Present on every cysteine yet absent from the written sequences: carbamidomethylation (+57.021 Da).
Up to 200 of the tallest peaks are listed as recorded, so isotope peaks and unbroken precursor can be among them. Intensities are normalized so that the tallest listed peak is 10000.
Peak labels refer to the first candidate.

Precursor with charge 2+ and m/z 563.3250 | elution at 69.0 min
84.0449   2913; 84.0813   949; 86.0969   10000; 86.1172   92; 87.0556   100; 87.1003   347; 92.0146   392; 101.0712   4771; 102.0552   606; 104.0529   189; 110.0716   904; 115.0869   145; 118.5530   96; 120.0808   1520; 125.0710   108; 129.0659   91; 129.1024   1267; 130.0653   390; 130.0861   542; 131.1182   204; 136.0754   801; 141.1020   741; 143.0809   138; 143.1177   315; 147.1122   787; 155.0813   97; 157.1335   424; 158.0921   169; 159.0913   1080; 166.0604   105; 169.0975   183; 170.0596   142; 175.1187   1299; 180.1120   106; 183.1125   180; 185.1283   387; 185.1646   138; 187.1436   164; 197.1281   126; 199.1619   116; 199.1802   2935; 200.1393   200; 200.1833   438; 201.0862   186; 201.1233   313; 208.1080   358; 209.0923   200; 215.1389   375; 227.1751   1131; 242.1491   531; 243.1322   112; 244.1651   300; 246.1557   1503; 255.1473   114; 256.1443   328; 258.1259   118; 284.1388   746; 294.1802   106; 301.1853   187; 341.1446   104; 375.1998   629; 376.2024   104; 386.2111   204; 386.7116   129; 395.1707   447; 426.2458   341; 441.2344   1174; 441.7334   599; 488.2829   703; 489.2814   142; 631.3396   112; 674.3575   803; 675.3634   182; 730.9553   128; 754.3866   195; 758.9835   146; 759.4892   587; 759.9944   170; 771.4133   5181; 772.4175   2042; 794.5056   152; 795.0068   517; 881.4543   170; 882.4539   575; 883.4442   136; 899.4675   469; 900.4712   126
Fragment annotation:
- y1, 175.1187
- y2, 246.1557
- y3, 375.1998
- y4, 488.2829
- y5, 674.3575
- y6, 771.4133
- y6 2+, 386.2111
- y7, 899.4675
- b2, 227.1751
- y1-NH3, 158.0921
- y6-NH3, 754.3866
- y7-H2O, 881.4543
- y7-NH3, 882.4539
- y7-H2O 2+, 441.2344
- a2, 199.1802
- internal EA, 201.0862
- internal LE-CO, 215.1389
- internal LQ, 242.1491
- internal LE, 243.1322
- internal PW-CO, 256.1443
- internal PW, 284.1388
- imm. E-H2O, 84.0449
- imm. L/I, 86.0969
- imm. Q, 101.0712
- imm. E, 102.0552
- imm. W, 159.0913
- imm. L/I isotope, 87.1003
- a2 isotope, 200.1833
- y3 isotope, 376.2024
- y6 2+ isotope, 386.7116
- y7-H2O 2+ isotope, 441.7334
- y4 isotope, 489.2814
- y5 isotope, 675.3634
- y6 isotope, 772.4175
- y7 isotope, 900.4712
Matches:
#1 LLQPWLEAR (99%)
PTMs: none; Molecular formula: C53H84N14O13; Intensity explained: 72%; Bonds covered: 7 of 8; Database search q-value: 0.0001; Source protein: Clathrin heavy chain (PANT1444_LOCUS15705, A0A7S0HVD5); Species: Phaeocystis antarctica

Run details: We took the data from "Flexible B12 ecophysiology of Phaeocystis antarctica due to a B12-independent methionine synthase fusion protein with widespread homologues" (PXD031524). Sample organism: Phaeocystis antarctica. Cleavage enzyme: trypsin. MS instrument: Q Exactive.